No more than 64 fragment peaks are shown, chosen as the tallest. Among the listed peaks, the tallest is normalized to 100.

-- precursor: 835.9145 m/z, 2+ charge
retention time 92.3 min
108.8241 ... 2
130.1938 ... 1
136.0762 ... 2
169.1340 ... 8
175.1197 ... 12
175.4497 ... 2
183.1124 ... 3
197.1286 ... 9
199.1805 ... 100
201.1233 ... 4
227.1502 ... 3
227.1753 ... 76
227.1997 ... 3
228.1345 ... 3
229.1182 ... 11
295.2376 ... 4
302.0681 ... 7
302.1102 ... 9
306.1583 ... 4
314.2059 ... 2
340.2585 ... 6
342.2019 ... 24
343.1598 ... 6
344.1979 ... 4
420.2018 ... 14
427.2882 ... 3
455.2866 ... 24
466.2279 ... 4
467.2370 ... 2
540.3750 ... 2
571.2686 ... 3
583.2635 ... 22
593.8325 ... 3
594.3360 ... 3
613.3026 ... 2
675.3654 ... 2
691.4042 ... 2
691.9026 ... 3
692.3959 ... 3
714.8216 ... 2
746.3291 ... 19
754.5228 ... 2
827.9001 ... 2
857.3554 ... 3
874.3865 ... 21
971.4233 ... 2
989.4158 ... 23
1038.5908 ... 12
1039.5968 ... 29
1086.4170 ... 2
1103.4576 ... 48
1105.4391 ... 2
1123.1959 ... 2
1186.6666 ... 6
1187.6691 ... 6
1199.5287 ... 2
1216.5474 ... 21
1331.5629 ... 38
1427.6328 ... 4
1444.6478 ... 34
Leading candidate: LILDLNDQYYNMR
Probability: 99%
Modified residues: none
Chemical formula: C74H115N19O23S
Calculated mass: 1669.8134 Da
Error: +0.6 ppm
Explained intensity: 78%
Species: Liquorilactobacillus hordei
Precursor neutral mass: 1669.814 Da
Identified fragments:
108.8241 ... 2 = n/a
130.1938 ... 1 = n/a
136.0762 ... 2 = immonium Y
169.1340 ... 8 = n/a
175.1197 ... 12 = y1
175.4497 ... 2 = n/a
183.1124 ... 3 = n/a
197.1286 ... 9 = n/a
199.1805 ... 100 = a2
201.1233 ... 4 = internal LD-CO
227.1502 ... 3 = n/a
227.1753 ... 76 = b2
227.1997 ... 3 = n/a
228.1345 ... 3 = internal LN
229.1182 ... 11 = internal LD
295.2376 ... 4 = n/a
302.0681 ... 7 = n/a
302.1102 ... 9 = n/a
306.1583 ... 4 = y2
314.2059 ... 2 = n/a
340.2585 ... 6 = b3
342.2019 ... 24 = internal ILD
343.1598 ... 6 = internal DLN
344.1979 ... 4 = n/a
420.2018 ... 14 = y3
427.2882 ... 3 = a4
455.2866 ... 24 = b4
466.2279 ... 4 = n/a
467.2370 ... 2 = n/a
540.3750 ... 2 = n/a
571.2686 ... 3 = n/a
583.2635 ... 22 = y4
593.8325 ... 3 = n/a
594.3360 ... 3 = n/a
613.3026 ... 2 = n/a
675.3654 ... 2 = n/a
691.4042 ... 2 = n/a
691.9026 ... 3 = n/a
692.3959 ... 3 = n/a
714.8216 ... 2 = n/a
746.3291 ... 19 = y5
754.5228 ... 2 = n/a
827.9001 ... 2 = n/a
857.3554 ... 3 = y6-NH3
874.3865 ... 21 = y6
971.4233 ... 2 = n/a
989.4158 ... 23 = y7
1038.5908 ... 12 = n/a
1039.5968 ... 29 = n/a
1086.4170 ... 2 = y8-NH3
1103.4576 ... 48 = y8
1105.4391 ... 2 = n/a
1123.1959 ... 2 = n/a
1186.6666 ... 6 = n/a
1187.6691 ... 6 = n/a
1199.5287 ... 2 = y9-NH3
1216.5474 ... 21 = y9
1331.5629 ... 38 = y10
1427.6328 ... 4 = y11-NH3
1444.6478 ... 34 = y11

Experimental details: Conditions of this sample: organism: Liquorilactobacillus hordei; strain: TMW 1.1822; material: whole culture cells; treatment: none (single culture); time: 10 hour; medium: water kefir medium. Cleavage enzyme: trypsin. The peptide ions were fragmented by HCD; the mass spectrometer was Q Exactive HF.